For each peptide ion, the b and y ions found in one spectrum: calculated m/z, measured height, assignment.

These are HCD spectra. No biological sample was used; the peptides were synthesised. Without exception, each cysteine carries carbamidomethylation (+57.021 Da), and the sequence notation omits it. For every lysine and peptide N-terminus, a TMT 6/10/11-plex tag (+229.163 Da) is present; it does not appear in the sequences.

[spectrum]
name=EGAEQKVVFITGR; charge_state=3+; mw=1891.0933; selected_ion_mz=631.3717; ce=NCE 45
peak_mz  Intensity %  assignment
175.12  79  y1
232.14  21  y2
333.19  23  y3
359.21  40  b1
416.23  29  b2
446.27  18  y4
487.27  48  b3
551.32  100  b6++
593.34  32  y5
600.85  69  b7++
616.31  49  b4
638.90  6  y9++
650.39  42  b8++
692.41  30  y6
723.92  13  b9++
738.94  2  y11++
744.37  36  b5
767.45  8  y12++
791.48  20  y7
859.50  9  b12++
1101.63  3  b6
1148.74  3  y8
1200.70  2  b7
1276.79  2  y9
1405.84  2  y10

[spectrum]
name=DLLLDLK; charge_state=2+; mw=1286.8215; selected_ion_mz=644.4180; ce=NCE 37
peak_mz  Intensity %  assignment
345.20  62  b1
376.28  32  y1
458.28  48  b2
489.36  100  y2
571.37  57  b3
604.39  34  y3
684.45  27  b4
717.47  36  y4
799.48  96  b5
830.55  22  y5
912.56  15  b6
943.64  21  y6

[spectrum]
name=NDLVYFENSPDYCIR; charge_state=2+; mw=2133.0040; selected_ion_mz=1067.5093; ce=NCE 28
peak_mz  Intensity %  assignment
175.12  22  y1
288.20  4  y2
344.21  16  b1
448.23  9  y3
459.24  82  b2
572.32  51  b3
611.30  100  y4
671.39  77  b4
823.38  18  y6
834.46  37  b5
910.41  17  y7
981.52  18  b6
1024.45  28  y8
1110.57  27  b7
1153.49  20  y9
1224.61  13  b8
1300.56  28  y10
1311.64  17  b9
1463.63  46  y11
1523.72  33  b11
1562.69  18  y12
1675.78  22  y13

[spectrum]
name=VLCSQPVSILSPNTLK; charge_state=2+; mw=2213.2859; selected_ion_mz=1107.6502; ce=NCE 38
peak_mz  Intensity %  assignment
329.24  94  b1
376.28  82  y1
442.32  56  b2
489.36  28  y2
590.41  22  y3
602.35  43  b3
689.39  39  b4
704.45  6  y4
801.50  100  y5
817.44  92  b5
888.54  46  y6
914.50  6  b6
1001.62  25  y7
1013.57  20  b7
1100.60  21  b8
1114.70  8  y8
1201.74  16  y9
1213.68  11  b9
1300.80  3  y10
1326.77  12  b10
1397.86  25  y11
1413.80  10  b11
1525.92  1  y12
1612.95  2  y13

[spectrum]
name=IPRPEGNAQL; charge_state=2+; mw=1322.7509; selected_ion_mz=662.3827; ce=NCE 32
peak_mz  Intensity %  assignment
132.10  3  y1
260.16  7  y2
331.20  2  y3
343.25  77  b1
411.76  35  b5++
440.27  2  b6++
491.26  1  y9++
497.29  9  b7++
502.26  2  y5
532.81  18  b8++
596.84  100  b9++
728.36  9  y7
822.50  2  b5
879.52  1  b6
981.51  82  y9
993.57  4  b7
1064.60  8  b8
1192.66  2  b9

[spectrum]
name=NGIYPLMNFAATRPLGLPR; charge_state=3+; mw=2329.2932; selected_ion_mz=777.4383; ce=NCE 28
peak_mz  Intensity %  assignment
175.12  33  y1
272.17  22  y2
344.21  40  b1
401.23  23  b2
404.76  9  y7++
514.32  73  b3
526.32  11  y10++
652.41  57  y6
677.38  100  b4
827.47  85  y15++
839.95  52  b13++
887.52  34  b6
909.00  100  y16++
965.54  15  y17++
973.53  17  b16++
994.05  56  y18++
1018.56  13  b7
1030.07  65  b17++
1078.60  30  b18++
1132.60  18  b8

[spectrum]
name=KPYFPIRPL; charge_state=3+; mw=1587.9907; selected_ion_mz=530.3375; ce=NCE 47
peak_mz  Intensity %  assignment
229.15  72  y2
294.22  49  b1++
298.20  4  y5++
342.74  13  b2++
385.26  17  y3
424.28  100  b3++
497.81  77  b4++
546.34  5  b5++
587.43  24  b1
595.39  43  y5
602.88  5  b6++
742.46  17  y6
847.54  5  b3
905.52  8  y7
994.61  5  b4
1002.58  45  y8

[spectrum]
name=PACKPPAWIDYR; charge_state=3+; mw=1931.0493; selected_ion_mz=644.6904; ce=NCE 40
peak_mz  Intensity %  assignment
175.12  38  y1
338.18  100  y2
398.26  7  b2
453.21  2  y3
458.28  17  b4++
506.80  3  b5++
558.29  6  b3
590.85  17  b7++
683.89  5  b8++
687.89  1  y9++
740.43  2  b9++
752.37  3  y5
767.91  1  y10++
797.94  11  b10++
803.42  1  y11++
823.41  2  y6
879.48  2  b11++
915.55  2  b4
920.46  5  y7
1017.52  17  y8